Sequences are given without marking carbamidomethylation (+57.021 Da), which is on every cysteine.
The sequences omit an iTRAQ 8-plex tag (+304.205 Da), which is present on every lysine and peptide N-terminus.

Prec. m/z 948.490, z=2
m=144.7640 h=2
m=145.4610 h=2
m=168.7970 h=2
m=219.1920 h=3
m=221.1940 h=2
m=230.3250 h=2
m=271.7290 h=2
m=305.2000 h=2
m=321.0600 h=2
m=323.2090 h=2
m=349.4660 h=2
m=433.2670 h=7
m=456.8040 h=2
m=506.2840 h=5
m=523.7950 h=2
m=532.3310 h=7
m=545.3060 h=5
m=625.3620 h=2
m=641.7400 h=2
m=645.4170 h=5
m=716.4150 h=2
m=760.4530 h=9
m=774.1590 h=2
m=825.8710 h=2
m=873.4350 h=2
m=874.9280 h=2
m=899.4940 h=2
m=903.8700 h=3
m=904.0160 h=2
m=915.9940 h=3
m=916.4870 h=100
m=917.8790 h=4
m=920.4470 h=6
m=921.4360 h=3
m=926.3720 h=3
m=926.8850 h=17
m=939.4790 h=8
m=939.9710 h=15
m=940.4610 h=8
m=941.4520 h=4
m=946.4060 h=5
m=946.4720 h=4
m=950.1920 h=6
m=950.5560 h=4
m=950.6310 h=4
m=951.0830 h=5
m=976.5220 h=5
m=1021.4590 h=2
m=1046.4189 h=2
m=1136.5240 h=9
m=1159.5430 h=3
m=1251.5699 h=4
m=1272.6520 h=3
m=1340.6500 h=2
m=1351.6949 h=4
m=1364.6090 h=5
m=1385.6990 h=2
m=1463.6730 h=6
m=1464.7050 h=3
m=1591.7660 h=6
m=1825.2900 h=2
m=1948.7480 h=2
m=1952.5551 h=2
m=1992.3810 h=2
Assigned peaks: 545.3060: y4, 920.4470: y7 +LM[Oxidation]D, 1136.5240: y9 +TD, 1251.5699: y10 +D, 1364.6090: y11 +I, 433.2670: b1 +Q, 532.3310: b2 +V, 645.4170: b3 +I, 760.4530: b4 +D, 976.5220: b6 +TD, 1351.6949: b9 +LM[Oxidation]D, 1463.6730: b10-17, 916.4870: precursor-64(2+), 939.4790: precursor-18(2+), 939.9710: precursor-17(2+)
Rank 1: QVIDTDLM[Oxidation]DELQR - very strong, 99%
Molecular formula: C72[13C]7H134N21[15N]O29S; Calculated mass: 1894.9613 Da; Bond coverage: 6 of 12; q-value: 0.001; Organism: Phaeodactylum tricornutum; Measured neutral mass: 1894.965 Da; Order not shown by the fragments: T5-D6, L7-D9, E10-R13

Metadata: Derived from Phaeodactylum tricornutum. Conditions of this sample: material: cells. Protease used: trypsin. Data acquired on LTQ Orbitrap Velos.